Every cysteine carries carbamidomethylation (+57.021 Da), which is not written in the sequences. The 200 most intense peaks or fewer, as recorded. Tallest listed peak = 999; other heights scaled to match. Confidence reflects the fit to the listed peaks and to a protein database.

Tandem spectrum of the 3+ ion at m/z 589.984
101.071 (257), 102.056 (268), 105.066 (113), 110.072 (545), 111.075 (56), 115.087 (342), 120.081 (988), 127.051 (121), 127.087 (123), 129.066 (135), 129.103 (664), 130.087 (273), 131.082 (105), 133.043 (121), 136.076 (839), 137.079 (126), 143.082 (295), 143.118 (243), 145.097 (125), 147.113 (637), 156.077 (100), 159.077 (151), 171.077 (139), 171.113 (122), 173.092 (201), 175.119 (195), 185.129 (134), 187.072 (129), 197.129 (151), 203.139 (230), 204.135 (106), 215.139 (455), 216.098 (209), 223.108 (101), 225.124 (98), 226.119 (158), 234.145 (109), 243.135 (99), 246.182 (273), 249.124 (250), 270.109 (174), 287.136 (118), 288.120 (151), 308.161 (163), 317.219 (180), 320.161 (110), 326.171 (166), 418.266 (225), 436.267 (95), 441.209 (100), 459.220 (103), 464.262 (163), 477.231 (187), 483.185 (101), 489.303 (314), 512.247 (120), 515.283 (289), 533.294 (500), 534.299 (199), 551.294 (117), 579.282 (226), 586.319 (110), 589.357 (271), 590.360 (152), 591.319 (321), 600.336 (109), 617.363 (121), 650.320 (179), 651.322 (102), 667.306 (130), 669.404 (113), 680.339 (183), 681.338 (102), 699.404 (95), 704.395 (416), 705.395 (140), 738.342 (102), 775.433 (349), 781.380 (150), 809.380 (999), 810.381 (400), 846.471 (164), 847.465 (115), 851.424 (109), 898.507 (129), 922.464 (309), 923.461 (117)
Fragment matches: b8 809.380 | y1-H2O 129.103 | y1 147.113 | immonium H 110.072 | y7 704.395 | b8 iso1 810.381 | y8 775.433 | a2 115.087 | y5 489.303 | b9 922.464 | b2 143.082 | y1-NH3 130.087 | y2 246.182 | immonium E 102.056 | immonium Q 101.071 | y4 418.266 | b7 680.339 | y3 317.219 | y9 846.471 | b5 464.262 | a8 781.380 | y7 iso1 705.395 | y6 617.363 | int(ASQ) 287.136 | b9 iso1 923.461 | b6 551.294 | y6-NH3 600.336 | b7 iso1 681.338 | int(HSEE) 483.185 | a5 436.267 | immonium H iso1 111.075
First choice: AALAHSEEIAASQATAVK (high)
Chemical formula: C75H126N22O27 | Calculated mass: 1766.9163 Da | Matched intensity: 44% | Bonds covered: 14 of 17 | Protein: Plectin (PLEC, A0A9L0RSR0) | Location: 2837-2854 | Organism: Equus caballus | Measured neutral mass: 1766.930 Da | Order not fixed by the main ion series: L3-H5

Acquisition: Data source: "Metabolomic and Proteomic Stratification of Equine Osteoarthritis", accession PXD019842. The material is from Equus caballus. Experimental condition: material: synovial fluid; extract: ProteoMiner depleted. Enzyme used for proteolysis: trypsin. Mass spectrometer used: Q Exactive.